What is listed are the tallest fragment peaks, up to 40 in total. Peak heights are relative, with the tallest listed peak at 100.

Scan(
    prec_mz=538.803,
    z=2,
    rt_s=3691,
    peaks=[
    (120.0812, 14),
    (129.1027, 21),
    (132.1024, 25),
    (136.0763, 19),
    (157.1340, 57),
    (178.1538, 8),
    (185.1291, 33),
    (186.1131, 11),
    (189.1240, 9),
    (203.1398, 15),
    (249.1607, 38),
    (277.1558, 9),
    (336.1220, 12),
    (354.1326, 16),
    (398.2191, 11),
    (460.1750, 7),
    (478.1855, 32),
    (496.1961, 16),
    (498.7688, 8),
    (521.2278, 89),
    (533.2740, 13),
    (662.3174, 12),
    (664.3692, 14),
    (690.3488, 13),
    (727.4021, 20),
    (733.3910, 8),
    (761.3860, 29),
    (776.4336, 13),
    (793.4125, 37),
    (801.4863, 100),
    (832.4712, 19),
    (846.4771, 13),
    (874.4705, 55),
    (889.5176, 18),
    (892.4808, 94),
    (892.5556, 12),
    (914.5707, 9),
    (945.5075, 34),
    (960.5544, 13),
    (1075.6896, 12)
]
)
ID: ALVEKGEFAL, probability 99%
Mods: none; Calculated mass: 1075.5914 Da; Matched intensity: 42%; Bond coverage: 6 of 9; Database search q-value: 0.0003; Protein: Centromere protein F (CENPF, P49454); Residues: 2096-2105; Observed mass: 1075.591 Da; Order not shown by the fragments: A1-L2, K5-E7
What each peak is:
mz,ion
132.1024,y1
203.1398,y2
664.3692,y6
793.4125,y7
892.4808,y8
185.1291,b2
727.4021,b7
874.4705,b8
945.5075,b9
157.1340,a2
846.4771,a8
120.0812,immonium F

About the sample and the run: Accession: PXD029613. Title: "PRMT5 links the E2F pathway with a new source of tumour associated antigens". Biological source: Homo sapiens. Conditions of this sample: strain: HCT116; material: colon cancer cells. No digest: the peptides were measured without adding a protease. Spectra were acquired on Orbitrap Fusion Lumos.